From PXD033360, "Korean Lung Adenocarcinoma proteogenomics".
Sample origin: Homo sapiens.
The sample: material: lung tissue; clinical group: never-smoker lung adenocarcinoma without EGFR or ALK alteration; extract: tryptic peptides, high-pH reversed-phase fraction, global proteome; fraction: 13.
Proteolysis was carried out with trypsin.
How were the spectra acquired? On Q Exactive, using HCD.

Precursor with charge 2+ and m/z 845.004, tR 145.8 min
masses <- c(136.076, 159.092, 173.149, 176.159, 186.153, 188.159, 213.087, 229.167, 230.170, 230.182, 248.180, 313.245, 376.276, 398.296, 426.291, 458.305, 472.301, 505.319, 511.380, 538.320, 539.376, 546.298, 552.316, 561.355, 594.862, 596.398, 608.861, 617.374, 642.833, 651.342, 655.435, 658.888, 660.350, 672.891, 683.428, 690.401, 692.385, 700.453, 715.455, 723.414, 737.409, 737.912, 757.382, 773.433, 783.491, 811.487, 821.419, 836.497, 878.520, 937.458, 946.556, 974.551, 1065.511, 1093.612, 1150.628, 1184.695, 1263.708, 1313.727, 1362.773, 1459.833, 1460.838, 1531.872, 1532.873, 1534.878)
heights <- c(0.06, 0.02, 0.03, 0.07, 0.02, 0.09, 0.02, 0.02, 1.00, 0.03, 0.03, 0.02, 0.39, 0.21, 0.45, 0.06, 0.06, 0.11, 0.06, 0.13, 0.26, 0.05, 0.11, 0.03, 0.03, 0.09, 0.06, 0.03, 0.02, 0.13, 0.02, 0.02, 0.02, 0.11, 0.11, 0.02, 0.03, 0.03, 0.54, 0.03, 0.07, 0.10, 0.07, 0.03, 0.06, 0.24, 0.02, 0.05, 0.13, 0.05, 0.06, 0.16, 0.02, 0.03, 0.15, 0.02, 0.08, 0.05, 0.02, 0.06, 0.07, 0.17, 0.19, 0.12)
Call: [TMT6plex]-PVIGSQYPLEK[TMT6plex]
Assignment confidence: firm, 99%
Modifications: a TMT 6/10/11-plex tag on the N-terminus and a TMT 6/10/11-plex tag on K11
Elemental formula: C73[13C]8H131N15[15N]2O21
Theoretical neutral mass: 1687.9915 Da
Protein match: Quinone oxidoreductase (CRYZ, Q08257)
Precursor neutral mass: 1687.993 Da
Residues whose order the peaks leave open: P8-L9
Fragment annotation: 136.076 -> imm(Y) | 230.170 -> whole tag | 376.276 -> y1 | 398.296 -> a2 | 426.291 -> b2 | 505.319 -> y2 | 511.380 -> a3 | 539.376 -> b3 | 596.398 -> b4 | 655.435 -> a5 | 672.891 -> y10-H2O^2 | 683.428 -> b5 | 715.455 -> y4 | 783.491 -> a6 | 811.487 -> b6 | 836.497 -> prec-NH3^2 | 878.520 -> y5 | 946.556 -> a7 | 974.551 -> b7 | 1093.612 -> y7 | 1150.628 -> y8 | 1184.695 -> b9 | 1263.708 -> y9 | 1313.727 -> b10 | 1362.773 -> y10